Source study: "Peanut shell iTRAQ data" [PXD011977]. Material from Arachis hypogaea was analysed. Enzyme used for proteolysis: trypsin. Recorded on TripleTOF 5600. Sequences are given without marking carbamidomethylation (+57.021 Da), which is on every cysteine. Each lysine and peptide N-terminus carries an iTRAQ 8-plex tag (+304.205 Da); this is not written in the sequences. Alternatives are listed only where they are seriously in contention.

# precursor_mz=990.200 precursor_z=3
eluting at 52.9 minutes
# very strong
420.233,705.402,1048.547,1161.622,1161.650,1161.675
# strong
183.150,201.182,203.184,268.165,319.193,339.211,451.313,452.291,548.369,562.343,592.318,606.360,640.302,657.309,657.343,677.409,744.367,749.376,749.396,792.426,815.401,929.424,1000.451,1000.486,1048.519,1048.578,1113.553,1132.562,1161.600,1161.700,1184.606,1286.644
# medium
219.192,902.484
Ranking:
  DATISQQIPIGALATALANASPEQQR (confidence 90%)
Mods: only the fixed ones; Formula: C120[13C]7H214N37[15N]O43; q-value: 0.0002; Protein: Polyadenylate-binding protein (Ahy_B10g103251, A0A444X3D0); Residues: 545-570; Observed mass: 2967.578 Da
Peaks accounted for:
268.165	internal PIG
420.233	b1
592.318	b3
640.302	y5-NH3
657.343	y5
677.409	a4
705.402	b4
744.367	y6
792.426	b5
815.401	y7
902.484	b6-H2O
1000.486	y9
1048.547	b7
1113.553	y10
1161.650	b8
1184.606	y11